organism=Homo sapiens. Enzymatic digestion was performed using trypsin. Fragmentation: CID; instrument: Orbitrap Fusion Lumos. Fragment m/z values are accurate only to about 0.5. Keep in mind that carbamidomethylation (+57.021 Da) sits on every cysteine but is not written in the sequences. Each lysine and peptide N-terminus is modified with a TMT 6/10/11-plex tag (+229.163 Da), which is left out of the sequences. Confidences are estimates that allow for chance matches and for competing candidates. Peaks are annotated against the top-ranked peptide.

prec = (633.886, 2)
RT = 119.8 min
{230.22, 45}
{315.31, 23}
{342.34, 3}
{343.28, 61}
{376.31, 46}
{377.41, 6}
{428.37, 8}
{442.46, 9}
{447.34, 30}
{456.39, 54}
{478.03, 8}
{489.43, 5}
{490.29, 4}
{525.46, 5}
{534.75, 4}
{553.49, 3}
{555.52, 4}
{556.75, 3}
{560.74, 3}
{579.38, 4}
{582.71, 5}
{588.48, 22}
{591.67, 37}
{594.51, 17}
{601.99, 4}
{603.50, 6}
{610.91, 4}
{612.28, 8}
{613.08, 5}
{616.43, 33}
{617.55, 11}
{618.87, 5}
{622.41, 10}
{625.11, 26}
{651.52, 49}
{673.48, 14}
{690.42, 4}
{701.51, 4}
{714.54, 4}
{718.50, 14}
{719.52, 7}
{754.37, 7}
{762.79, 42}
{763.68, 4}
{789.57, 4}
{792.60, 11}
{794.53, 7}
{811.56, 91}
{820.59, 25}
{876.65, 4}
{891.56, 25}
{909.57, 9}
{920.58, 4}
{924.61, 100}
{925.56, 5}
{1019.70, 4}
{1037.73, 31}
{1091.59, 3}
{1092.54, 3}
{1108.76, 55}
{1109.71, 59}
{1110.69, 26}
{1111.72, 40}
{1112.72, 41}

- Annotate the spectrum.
  376.31 = y1; 447.34 = y2; 594.51 = y3; 651.52 = y4; 811.56 = y5; 924.61 = y6; 343.28 = b1; 456.39 = b2; 616.43 = b3; 673.48 = b4; 820.59 = b5; 891.56 = b6; 794.53 = y5-17; 315.31 = a1; 428.37 = a2; 588.48 = a3; 792.60 = a5; 625.11 = p-18^2; 377.41 = y1 13C; 617.55 = b3 13C; 925.56 = y6 13C

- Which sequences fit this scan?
  LLCGFAK, probability 0.99

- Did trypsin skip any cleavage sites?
  Zero.

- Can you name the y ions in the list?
  y1, y2, y3, y4, y5 and y6.